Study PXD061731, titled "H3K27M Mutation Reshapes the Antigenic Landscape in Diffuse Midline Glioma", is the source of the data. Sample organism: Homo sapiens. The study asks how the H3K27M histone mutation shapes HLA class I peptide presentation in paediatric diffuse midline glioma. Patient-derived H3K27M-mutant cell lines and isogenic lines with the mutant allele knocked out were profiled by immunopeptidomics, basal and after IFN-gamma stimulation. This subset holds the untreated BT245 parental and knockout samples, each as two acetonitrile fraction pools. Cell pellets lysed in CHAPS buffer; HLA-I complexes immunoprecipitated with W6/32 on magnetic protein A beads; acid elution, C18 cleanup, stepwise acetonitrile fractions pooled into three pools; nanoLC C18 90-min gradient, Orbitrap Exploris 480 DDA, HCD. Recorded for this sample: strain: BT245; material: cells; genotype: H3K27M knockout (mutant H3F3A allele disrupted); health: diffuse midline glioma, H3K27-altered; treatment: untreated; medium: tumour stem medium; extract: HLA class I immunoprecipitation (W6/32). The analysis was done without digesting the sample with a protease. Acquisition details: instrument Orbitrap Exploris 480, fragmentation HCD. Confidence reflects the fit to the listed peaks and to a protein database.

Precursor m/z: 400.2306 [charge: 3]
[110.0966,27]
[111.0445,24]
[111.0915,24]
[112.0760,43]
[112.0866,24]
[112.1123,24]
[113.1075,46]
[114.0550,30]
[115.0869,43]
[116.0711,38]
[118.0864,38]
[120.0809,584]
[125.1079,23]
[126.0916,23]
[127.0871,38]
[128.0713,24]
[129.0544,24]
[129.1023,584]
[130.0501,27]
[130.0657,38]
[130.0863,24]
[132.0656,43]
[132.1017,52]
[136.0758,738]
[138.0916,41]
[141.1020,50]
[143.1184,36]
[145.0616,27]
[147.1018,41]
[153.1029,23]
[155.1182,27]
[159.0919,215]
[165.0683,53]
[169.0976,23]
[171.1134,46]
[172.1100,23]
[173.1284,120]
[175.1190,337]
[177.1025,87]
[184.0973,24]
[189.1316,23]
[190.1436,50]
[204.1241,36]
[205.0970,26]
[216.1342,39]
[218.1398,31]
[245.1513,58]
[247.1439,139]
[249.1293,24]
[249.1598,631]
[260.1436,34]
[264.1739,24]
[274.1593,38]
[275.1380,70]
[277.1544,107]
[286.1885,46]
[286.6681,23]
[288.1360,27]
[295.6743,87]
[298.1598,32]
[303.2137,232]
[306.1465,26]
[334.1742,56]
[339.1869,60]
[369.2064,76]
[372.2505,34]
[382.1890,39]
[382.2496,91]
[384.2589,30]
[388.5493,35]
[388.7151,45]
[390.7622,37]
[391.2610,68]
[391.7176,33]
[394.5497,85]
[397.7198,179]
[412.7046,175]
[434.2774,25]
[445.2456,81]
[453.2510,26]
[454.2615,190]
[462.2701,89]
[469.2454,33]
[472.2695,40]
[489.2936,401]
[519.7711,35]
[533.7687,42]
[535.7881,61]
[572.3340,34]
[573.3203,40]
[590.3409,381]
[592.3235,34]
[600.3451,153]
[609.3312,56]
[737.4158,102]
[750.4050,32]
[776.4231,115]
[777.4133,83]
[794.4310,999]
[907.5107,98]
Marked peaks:
- y1 +R, 175.1190
- y2 +K, 303.2137
- y3 +W, 489.2936
- y3(2+), 245.1513
- y4 +T, 590.3409
- y4(2+), 295.6743
- y5 +F, 737.4158
- y5(2+), 369.2064
- y6 +G, 794.4310
- y6(2+), 397.7198
- y7 +I, 907.5107
- y7(2+), 454.2615
- y8(2+) +Y, 535.7881
- b4, 462.2701
- y2-NH3, 286.1885
- y3-NH3, 472.2695
- y4-H2O, 572.3340
- y4-NH3, 573.3203
- y4-H2O(2+), 286.6681
- y6-H2O, 776.4231
- y6-NH3, 777.4133
- y6-H2O(2+), 388.7151
- b2-NH3, 275.1380
- b4-NH3, 445.2456
- a2, 264.1739
- a4, 434.2774
- p-NH3(3+), 394.5497
- int. IG-CO, 143.1184
- int. IG, 171.1134
- int. GF-CO, 177.1025
- int. GF, 205.0970
- int. YI-CO, 249.1598
- int. YI, 277.1544
- int. TW, 288.1360
- int. GFT, 306.1465
- int. YIG, 334.1742
- imm(R-NH3), 112.0866
- imm(F), 120.0809
- imm(Y), 136.0758
- imm(W), 159.0919
Top hit: KYIGFTWKR
Confidence: almost certain, 99%
PTMs: none; Molecular formula: C59H87N15O12; Calculated monoisotopic mass: 1197.6659 Da; Precursor mass error: +3.4 ppm; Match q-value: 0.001; Organism: Homo sapiens; Order not fixed by the main ion series: none